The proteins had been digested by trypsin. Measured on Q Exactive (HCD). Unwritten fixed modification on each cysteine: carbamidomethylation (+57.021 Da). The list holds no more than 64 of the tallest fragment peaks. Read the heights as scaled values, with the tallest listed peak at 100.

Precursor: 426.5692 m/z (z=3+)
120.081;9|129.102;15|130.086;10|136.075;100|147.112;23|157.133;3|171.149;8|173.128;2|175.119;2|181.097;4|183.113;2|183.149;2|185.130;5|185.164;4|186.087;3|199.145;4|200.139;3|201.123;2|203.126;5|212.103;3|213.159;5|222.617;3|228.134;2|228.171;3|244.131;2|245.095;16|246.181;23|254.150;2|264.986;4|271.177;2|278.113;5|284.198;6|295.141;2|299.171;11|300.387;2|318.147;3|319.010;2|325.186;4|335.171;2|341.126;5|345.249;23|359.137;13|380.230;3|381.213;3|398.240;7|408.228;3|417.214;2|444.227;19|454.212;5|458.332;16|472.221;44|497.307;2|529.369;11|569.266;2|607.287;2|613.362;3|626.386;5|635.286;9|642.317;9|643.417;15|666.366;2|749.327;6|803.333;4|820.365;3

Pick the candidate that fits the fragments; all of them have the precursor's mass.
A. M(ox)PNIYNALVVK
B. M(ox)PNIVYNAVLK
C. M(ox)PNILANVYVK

Answer: A
Totals of matched b and y ions: 13 for A, 4 for B and 5 for C.

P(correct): 99%
Peak identities:
| m/z | ion |
|---|---|
| 129.102 | y1-H2O |
| 130.086 | y1-NH3 |
| 136.075 | immonium Y |
| 147.112 | y1 |
| 157.133 | internal-AL-CO |
| 171.149 | internal-VV-CO |
| 173.128 | y3++ |
| 181.097 | b2-CH4SO |
| 185.130 | internal-AL |
| 185.164 | internal-LV-CO |
| 186.087 | internal-NA |
| 199.145 | internal-VV |
| 200.139 | internal-NI-CO |
| 212.103 | internal-PN |
| 213.159 | internal-LV |
| 228.134 | internal-NI |
| 228.171 | y2-H2O |
| 245.095 | b2 |
| 246.181 | y2 |
| 278.113 | internal-YN |
| 284.198 | internal-ALV |
| 295.141 | b3-CH4SO |
| 299.171 | internal-NAL |
| 325.186 | internal-PNI |
| 341.126 | b3-H2O |
| 345.249 | y3 |
| 359.137 | b3 |
| 398.240 | internal-NALV |
| 444.227 | a4 |
| 454.212 | b4-H2O |
| 458.332 | y4 |
| 472.221 | b4 |
| 529.369 | y5 |
| 607.287 | a5 |
| 626.386 | y6-NH3 |
| 635.286 | b5 |
| 643.417 | y6 |
| 749.327 | b6 |
| 803.333 | b7-NH3 |
| 820.365 | b7 |